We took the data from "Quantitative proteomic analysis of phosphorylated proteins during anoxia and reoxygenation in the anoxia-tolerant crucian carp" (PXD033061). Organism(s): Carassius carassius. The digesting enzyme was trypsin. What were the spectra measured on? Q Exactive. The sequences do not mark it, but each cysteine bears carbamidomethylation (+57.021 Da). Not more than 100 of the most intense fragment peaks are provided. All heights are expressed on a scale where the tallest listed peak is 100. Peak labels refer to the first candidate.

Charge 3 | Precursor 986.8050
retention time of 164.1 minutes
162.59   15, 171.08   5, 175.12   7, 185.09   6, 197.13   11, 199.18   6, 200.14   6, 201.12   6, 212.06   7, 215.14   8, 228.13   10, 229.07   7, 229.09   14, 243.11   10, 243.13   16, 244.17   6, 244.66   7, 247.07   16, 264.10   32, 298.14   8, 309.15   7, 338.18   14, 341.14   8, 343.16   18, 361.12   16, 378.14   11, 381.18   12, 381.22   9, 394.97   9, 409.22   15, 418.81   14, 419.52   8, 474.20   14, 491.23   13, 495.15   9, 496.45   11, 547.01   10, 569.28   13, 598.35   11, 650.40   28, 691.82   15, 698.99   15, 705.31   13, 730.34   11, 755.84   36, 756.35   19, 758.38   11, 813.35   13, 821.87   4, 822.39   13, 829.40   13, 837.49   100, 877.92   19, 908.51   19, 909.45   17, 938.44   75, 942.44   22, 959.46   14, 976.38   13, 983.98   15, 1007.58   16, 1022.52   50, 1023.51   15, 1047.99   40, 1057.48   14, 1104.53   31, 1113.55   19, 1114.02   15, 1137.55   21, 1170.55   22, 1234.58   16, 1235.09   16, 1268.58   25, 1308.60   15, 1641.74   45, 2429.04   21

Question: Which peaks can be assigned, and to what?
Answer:
- 264.10: y2
- 378.14: y3
- 491.23: y4
- 201.12: b2
- 338.18: b3
- 409.22: b4
- 909.45: b8
- 1022.52: b9
- 1137.55: b10
- 569.28: b10++
- 1268.58: b11
- 691.82: b12++
- 755.84: b13++
- 1641.74: b14
- 877.92: b15++
- 942.44: b16++
- 1113.55: b19++
- 1234.58: b21++
- 247.07: y2-NH3
- 361.12: y3-NH3
- 474.20: y4-NH3
- 829.40: y7-NH3
- 1047.99: b18-H2O++
- 1104.53: b19-H2O++
- 197.13: TL-H2O internal
- 200.14: AK internal
- 215.14: TL internal
- 228.13: NL internal
- 229.09: NN internal
- 243.11: NQ internal
- 243.13: LE internal
- 343.16: NLD internal

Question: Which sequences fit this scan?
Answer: LSHAKEENLDMNQMLEQTLLELNNM (confidence 0.99)

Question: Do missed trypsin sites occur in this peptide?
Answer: The chain stayed uncut after K5, which makes 1.

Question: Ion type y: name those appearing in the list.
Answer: y2, y3 and y4.

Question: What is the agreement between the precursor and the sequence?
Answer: Against the calculated m/z of 986.8050, the error is 0.0 ppm.

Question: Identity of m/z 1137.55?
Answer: It is b10 at m/z 1137.55: the first 10 residues (LSHAKEENLD), charge 1+.